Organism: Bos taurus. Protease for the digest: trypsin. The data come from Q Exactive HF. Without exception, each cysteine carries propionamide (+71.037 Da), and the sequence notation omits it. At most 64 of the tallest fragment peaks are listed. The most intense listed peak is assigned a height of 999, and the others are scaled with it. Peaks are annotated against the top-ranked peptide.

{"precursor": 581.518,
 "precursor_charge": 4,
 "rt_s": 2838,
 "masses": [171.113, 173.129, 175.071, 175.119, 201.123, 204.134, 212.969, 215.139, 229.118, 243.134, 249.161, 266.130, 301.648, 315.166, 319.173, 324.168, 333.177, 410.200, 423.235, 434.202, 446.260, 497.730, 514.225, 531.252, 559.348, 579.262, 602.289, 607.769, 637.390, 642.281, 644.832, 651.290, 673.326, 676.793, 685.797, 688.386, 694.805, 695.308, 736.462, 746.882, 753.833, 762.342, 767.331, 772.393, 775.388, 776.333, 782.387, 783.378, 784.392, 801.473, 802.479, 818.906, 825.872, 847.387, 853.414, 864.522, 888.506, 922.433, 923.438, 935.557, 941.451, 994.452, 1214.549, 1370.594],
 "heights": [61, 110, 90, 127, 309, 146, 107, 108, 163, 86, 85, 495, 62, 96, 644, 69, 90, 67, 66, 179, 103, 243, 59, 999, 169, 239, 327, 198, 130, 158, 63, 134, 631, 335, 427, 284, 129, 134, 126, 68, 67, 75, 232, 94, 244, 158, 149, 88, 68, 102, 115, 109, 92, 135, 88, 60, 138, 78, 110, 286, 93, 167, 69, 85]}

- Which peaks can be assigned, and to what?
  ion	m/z
int VA	171.11
int SS	175.07
y1	175.12
y5++	266.13
y6++	301.65
y3	319.17
y4	434.20
b8++	497.73
y5-NH3	514.23
y5	531.25
b9++	579.26
y6	602.29
b10++	607.77
b11-H2O++	642.28
b11++	651.29
y7	673.33
b12-H2O++	685.80
b12++	694.81
b12++ isotope	695.31
b13-H2O++	767.33
y8	772.39
b13++	776.33
b14++	825.87
b7	847.39
b8	994.45
b12-H2O	1370.59

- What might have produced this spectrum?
  AHRDFGYFYGSSYVAAPDGSR - secure
Apparently also in the isolation window: VSHVSTGGGASLELLEGK/3 at m/z 580.98, with y2 204.13, b3 324.17, y3 333.18, b4 423.24, y4 446.26, y5 559.35, y6 688.39, y7 801.47, b10 853.41, y8 888.51